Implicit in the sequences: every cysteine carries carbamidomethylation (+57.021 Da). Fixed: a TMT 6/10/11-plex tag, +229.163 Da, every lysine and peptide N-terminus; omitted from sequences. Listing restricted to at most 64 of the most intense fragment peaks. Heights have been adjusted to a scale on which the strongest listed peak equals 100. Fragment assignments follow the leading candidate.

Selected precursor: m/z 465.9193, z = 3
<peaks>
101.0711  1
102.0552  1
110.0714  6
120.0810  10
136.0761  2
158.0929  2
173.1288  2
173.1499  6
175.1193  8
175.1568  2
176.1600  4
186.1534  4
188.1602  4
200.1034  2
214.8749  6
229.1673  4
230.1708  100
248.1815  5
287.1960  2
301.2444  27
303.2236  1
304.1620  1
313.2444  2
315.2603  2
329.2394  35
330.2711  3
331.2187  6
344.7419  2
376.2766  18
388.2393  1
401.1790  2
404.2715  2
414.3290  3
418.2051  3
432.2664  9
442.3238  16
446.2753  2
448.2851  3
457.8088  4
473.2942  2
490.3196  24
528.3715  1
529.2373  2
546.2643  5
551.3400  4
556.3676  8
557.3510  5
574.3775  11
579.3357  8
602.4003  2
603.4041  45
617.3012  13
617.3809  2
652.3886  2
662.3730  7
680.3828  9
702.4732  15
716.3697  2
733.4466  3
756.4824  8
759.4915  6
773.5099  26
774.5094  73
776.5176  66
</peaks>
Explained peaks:
y1	175.1193
y2	304.1620
y3	418.2051
y4	546.2643
y5	617.3012
y6	716.3697
b1	331.2187
b2	432.2664
b3	579.3357
b4	680.3828
y1-NH3	158.0929
y3-NH3	401.1790
y4-NH3	529.2373
b4-H2O	662.3730
a1	303.2236
a2	404.2715
a3	551.3400
a4	652.3886
immonium Q	101.0711
immonium E	102.0552
immonium F	120.0810
intact tag	230.1708
Potential peptides:
  TTFTVAQNER (90%)
Modified residues: only the fixed ones; Molecular formula: C57[13C]4H99N16[15N]O20; Monoisotopic mass: 1394.7357 Da; Precursor mass error: +0.3 ppm; Intensity explained: 30%; Backbone bonds with an ion: 9 of 9; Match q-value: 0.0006

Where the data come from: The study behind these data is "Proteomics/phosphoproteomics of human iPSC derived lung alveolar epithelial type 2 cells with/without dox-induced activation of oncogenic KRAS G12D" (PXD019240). The sample was obtained from Homo sapiens. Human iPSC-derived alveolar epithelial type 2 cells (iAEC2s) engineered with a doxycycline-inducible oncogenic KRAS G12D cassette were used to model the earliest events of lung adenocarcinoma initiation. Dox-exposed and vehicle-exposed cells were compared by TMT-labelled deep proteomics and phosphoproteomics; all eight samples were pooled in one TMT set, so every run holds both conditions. The sample: strain: iPSC line with NKX2-1 GFP and SFTPC tdTomato reporters; material: iPSC-derived alveolar epithelial type 2 cells; genotype: doxycycline-inducible KRAS G12D in AAVS1; extract: whole proteome; tmt mix: doxycycline vs vehicle. Digest: trypsin. The measurements were made on Q Exactive HF-X. Note that fragments of known charge are reported as if singly charged.